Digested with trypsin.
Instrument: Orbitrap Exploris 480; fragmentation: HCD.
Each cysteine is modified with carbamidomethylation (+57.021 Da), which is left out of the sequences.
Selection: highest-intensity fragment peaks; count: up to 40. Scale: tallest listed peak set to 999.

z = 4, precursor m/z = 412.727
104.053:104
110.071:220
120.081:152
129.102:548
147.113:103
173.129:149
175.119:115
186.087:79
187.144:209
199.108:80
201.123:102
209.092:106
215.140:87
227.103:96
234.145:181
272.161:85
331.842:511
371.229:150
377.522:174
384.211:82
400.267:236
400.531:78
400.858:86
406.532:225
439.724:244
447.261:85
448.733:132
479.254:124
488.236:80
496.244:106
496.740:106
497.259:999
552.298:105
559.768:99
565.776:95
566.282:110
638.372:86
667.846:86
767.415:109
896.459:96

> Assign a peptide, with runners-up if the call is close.
VTLGVANPEETHPKR
Confidence in the match: almost certain, 99%

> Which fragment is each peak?
imm. H: 110.071
a2: 173.129
y1: 175.119
int(AN): 186.087
int(TL-CO): 187.144
int(PE-CO): 199.108
b2: 201.123
int(PE-H2O): 209.092
int(TL): 215.140
int(PE): 227.103
int(TLG): 272.161
y8^3: 331.842
b4: 371.229
y6^2: 384.211
y3: 400.267
y7-H2O^2: 439.724
y7^2: 448.733
y8^2: 497.259
y5: 638.372
y12^2: 667.846
y6: 767.415
y7: 896.459

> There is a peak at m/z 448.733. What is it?
The peak at m/z 448.733 comes from y7^2, that is, the last 7 residues (EETHPKR), charge 2+.

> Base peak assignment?
m/z 497.259 is assigned as y8^2, that is, the last 8 residues (PEETHPKR), charge 2+.

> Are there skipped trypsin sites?
1, located after K14.

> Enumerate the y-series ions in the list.
y1, y3, y5, y6, y7, y8 and y12.